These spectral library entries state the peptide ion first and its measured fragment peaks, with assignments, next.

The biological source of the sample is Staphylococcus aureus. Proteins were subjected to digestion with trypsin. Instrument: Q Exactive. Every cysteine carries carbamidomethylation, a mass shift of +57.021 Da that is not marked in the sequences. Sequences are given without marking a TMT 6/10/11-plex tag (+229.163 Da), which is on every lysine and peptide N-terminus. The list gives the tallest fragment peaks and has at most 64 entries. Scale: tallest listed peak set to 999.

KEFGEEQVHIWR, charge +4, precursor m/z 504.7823
101.071,245 <imm(Q)>
102.055,210 <imm(E)>
110.071,989 <imm(H)>
112.087,38 <imm(R-NH3)>
116.070,29
120.081,88 <imm(F)>
136.076,85
141.102,29
158.092,52 <y1-NH3>
166.061,29
175.119,370 <y1>
187.071,35 <internal-GE>
223.155,156 <internal-HI-CO>
230.170,128 <tag ion>
237.123,178
237.134,52 <internal-VH>
240.097,28
251.150,135 <internal-HI>
300.170,36 <internal-IW>
327.145,32
344.171,98 <y2-NH3>
361.197,387 <y2>
376.275,57
457.255,28 <y3-NH3>
474.282,628 <y3>
477.322,64
524.804,32
559.432,35 <a1>
587.427,42 <b1>
589.330,52
594.314,58 <y4-NH3>
611.340,999 <y4>
653.354,33
688.475,46 <a2>
705.433,40
710.408,202 <y5>
716.469,139 <b2>
720.392,37
720.451,31
835.543,40 <a3>
838.466,49 <y6>
863.538,102 <b3>
920.559,233 <b4>
954.539,55
967.510,30 <y7>
967.523,30
1021.607,288 <a5>
1048.639,32
1049.602,709 <b5>
1068.582,165
1150.650,338 <a6>
1178.645,824 <b6>
1195.670,381
1278.707,341 <a7>
1288.692,38 <b7-H2O>
1306.702,791 <b7>
1337.735,41
1360.750,73
1377.776,48 <a8>
1405.770,141 <b8>
1427.729,38
1452.760,37
1637.840,39
1998.093,28
Assignment confidence: very high, 99%

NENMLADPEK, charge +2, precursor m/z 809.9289
110.072,28
175.119,30
176.159,28
230.170,278 <tag ion>
232.140,57
248.180,265
273.212,22
301.207,48
343.254,60
344.213,60 <b1>
376.275,201 <y1>
414.291,22
445.263,30 <a2>
471.313,24
532.366,34
542.349,21
545.847,22
559.304,38 <a3>
587.298,79 <b3>
596.370,20
602.370,999 <y3>
641.418,23
649.289,66
660.346,41
685.397,31
690.344,34 <a4>
710.447,71
717.398,57 <y4>
718.337,104 <b4>
750.925,32
768.388,24
768.721,28
773.441,29
773.724,103
774.058,178
774.392,673
774.727,448
788.435,53 <y5>
789.117,53
790.716,30
791.050,24
831.423,88 <b5>
872.486,33
901.516,36 <y6>
902.457,58 <b6>
945.504,83
946.466,47
971.553,45
979.423,24
1000.459,36 <b7-NH3>
1017.486,475 <b7>
1116.666,27
1145.692,42
1149.532,23
1277.588,29
1363.783,27
1373.697,42
1390.685,38
1461.723,75
1465.718,27
1489.727,29
1511.268,21
1533.282,28
1601.832,108
Assignment confidence: very high, 99%